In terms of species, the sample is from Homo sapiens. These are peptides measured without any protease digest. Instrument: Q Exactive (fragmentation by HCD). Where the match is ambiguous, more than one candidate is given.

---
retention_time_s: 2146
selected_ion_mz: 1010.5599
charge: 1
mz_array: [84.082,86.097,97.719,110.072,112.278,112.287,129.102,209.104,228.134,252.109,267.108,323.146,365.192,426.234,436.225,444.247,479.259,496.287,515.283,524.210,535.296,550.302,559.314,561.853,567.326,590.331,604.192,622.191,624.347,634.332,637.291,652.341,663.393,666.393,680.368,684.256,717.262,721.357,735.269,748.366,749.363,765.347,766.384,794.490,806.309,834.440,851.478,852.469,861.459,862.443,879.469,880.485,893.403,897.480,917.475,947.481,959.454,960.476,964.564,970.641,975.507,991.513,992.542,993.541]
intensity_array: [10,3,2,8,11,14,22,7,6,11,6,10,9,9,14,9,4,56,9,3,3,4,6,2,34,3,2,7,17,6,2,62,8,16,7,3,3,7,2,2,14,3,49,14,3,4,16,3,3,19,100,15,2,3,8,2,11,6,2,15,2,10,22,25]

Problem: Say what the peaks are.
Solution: 84.082 imm(K-NH3); 86.097 imm(L/I); 110.072 imm(H); 209.104 int(AH); 228.134 int(NI); 252.109 int(HN); 323.146 int(AHN); 365.192 int(HNI); 426.234 b4-H2O; 444.247 b4; 479.259 y4-NH3; 496.287 y4; 515.283 b5; 550.302 y5-NH3; 567.326 y5; 624.347 a6; 634.332 b6-H2O; 652.341 b6; 666.393 y6; 749.363 b7-NH3; 766.384 b7; 794.490 y7; 851.478 a8; 861.459 b8-H2O; 862.443 b8-NH3; 879.469 b8; 993.541 precursor-NH3

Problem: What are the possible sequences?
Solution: SEKVAHNIL
P(correct): 0.99

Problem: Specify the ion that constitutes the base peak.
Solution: You are looking at b8 at m/z 879.469, which corresponds to the first 8 residues (SEKVAHNI), charge 1+.

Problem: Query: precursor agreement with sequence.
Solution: theoretical_mz=1010.5629; error=-3.0 ppm.